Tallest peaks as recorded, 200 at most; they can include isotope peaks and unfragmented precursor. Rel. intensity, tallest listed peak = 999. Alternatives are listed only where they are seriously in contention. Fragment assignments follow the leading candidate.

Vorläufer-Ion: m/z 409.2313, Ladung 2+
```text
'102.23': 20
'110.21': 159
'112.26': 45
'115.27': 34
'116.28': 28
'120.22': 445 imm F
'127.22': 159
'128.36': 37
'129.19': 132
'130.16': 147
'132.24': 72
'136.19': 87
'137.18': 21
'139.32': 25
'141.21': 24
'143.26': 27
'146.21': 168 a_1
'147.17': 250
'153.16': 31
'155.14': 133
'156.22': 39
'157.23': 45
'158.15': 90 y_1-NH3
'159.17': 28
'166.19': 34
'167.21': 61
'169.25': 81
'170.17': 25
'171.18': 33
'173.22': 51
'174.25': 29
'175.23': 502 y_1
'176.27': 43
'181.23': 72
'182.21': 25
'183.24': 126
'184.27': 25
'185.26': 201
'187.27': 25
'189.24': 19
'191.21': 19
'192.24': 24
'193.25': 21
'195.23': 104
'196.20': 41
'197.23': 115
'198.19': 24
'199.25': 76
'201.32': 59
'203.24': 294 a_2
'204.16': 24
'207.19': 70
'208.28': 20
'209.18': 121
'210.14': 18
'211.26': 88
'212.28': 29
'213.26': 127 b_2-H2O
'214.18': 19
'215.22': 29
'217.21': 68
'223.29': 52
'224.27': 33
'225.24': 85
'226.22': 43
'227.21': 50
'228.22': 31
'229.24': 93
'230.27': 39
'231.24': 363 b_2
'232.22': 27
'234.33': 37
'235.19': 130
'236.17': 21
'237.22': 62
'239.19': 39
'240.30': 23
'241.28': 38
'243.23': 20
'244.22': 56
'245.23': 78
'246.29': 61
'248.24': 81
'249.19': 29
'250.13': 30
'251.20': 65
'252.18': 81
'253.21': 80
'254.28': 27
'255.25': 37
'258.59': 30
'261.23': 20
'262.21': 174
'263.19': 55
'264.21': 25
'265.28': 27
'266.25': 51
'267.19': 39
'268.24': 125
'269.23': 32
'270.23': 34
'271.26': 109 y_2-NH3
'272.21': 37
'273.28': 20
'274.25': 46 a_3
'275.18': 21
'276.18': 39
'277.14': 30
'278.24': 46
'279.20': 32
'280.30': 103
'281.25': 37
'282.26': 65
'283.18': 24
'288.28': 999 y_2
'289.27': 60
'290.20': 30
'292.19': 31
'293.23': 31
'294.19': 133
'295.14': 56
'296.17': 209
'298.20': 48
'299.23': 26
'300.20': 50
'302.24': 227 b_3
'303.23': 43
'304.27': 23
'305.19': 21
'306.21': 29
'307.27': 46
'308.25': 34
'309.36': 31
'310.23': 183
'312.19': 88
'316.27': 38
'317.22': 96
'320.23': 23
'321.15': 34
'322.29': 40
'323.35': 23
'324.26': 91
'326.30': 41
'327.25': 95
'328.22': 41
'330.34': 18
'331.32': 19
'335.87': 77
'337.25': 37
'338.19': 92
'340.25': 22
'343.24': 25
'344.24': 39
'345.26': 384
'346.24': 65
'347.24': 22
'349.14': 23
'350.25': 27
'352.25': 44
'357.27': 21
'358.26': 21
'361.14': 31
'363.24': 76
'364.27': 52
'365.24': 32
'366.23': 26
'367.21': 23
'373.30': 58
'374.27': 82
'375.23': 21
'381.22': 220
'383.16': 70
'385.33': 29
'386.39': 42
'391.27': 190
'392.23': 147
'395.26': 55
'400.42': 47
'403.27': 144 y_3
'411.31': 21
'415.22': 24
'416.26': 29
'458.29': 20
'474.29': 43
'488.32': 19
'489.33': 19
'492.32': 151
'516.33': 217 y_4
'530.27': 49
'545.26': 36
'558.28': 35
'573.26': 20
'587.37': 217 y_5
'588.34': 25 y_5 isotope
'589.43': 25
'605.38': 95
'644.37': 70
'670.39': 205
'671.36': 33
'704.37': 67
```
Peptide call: (+26)-FGALDIR - medium, 70%; alternatively another sequence or form - very low, 30%
Precursor neutral mass: 816.448 Da

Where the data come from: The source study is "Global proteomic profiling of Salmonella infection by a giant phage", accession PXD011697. Sample details: organism: Salmonella enterica serovar Typhimurium; material: cells; medium: M9CA medium with glucose. Digestion protease: trypsin. Instrument = Orbitrap Fusion Lumos. The fragment scans are low resolution (about ±0.5 m/z).